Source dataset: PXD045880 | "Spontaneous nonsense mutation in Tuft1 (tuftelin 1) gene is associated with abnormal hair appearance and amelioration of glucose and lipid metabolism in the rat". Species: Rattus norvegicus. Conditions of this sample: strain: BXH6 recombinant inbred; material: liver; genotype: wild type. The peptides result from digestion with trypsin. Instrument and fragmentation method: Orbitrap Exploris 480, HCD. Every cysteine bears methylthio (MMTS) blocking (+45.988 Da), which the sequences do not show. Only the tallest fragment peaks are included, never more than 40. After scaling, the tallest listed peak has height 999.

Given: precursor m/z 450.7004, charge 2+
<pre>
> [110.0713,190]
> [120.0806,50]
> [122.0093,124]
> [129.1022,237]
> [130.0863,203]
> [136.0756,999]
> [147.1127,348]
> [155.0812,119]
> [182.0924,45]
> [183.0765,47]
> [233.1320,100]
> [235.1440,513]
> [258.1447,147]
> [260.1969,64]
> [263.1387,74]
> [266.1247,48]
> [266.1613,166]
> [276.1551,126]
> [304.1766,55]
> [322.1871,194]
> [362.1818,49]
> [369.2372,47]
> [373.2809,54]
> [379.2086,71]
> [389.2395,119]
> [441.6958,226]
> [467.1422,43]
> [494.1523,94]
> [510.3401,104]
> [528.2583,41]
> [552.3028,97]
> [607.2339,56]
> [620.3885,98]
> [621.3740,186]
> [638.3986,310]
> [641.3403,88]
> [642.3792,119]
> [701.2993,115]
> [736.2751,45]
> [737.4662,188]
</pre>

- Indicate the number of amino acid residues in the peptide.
  Residues: 7.

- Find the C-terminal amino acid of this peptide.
  The residue is lysine (K).

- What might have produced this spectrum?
  QACYIEK 0.99

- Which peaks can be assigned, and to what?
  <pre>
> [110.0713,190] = unknown
> [120.0806,50] = unknown
> [122.0093,124] = unknown
> [129.1022,237] = y(1)-H2O+
> [130.0863,203] = y(1)-NH3+
> [136.0756,999] = imm. Y
> [147.1127,348] = y(1)+
> [155.0812,119] = unknown
> [182.0924,45] = b(2)-H2O+
> [183.0765,47] = b(2)-NH3+
> [233.1320,100] = unknown
> [235.1440,513] = unknown
> [258.1447,147] = y(2)-H2O+
> [260.1969,64] = unknown
> [263.1387,74] = unknown
> [266.1247,48] = unknown
> [266.1613,166] = unknown
> [276.1551,126] = y(2)+
> [304.1766,55] = unknown
> [322.1871,194] = unknown
> [362.1818,49] = unknown
> [369.2372,47] = unknown
> [373.2809,54] = unknown
> [379.2086,71] = unknown
> [389.2395,119] = y(3)+
> [441.6958,226] = precursor-H2O++
> [467.1422,43] = unknown
> [494.1523,94] = b(4)-H2O+
> [510.3401,104] = unknown
> [528.2583,41] = unknown
> [552.3028,97] = y(4)+
> [607.2339,56] = b(5)-H2O+
> [620.3885,98] = unknown
> [621.3740,186] = unknown
> [638.3986,310] = unknown
> [641.3403,88] = unknown
> [642.3792,119] = unknown
> [701.2993,115] = y(5)+
> [736.2751,45] = b(6)-H2O+
> [737.4662,188] = unknown
</pre>

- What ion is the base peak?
  What appears at m/z 136.0756 is imm. Y, namely the immonium ion of tyrosine.

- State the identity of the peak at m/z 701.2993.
  At m/z 701.2993: y(5)+, corresponding to the last 5 residues (CYIEK), charge 1+.

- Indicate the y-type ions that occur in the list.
  y1, y2, y3, y4 and y5.